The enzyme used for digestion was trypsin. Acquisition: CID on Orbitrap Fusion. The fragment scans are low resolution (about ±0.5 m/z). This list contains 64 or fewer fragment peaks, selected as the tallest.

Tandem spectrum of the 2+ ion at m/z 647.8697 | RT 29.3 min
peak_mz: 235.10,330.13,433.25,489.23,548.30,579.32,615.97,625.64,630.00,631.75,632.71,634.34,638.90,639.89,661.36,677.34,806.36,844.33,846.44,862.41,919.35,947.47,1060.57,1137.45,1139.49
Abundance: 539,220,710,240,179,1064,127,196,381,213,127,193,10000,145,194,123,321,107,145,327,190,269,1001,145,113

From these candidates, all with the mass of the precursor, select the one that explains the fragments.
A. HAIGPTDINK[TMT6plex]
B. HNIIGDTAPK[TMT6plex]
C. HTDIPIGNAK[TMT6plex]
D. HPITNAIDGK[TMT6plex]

Pick D, HPITNAIDGK[TMT6plex]. Number of matched b and y ions: 2 for A, 2 for B, 3 for C and 11 for D.

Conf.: 99%
Matched peaks: 235.10 is b2+; 330.13 is b3-H2O+; 433.25 is y2+; 548.30 is y3+; 579.32 is y9++; 634.34 is b6+; 638.90 is prec-H2O++; 661.36 is y4+; 862.41 is b8+; 947.47 is y7+; 1060.57 is y8+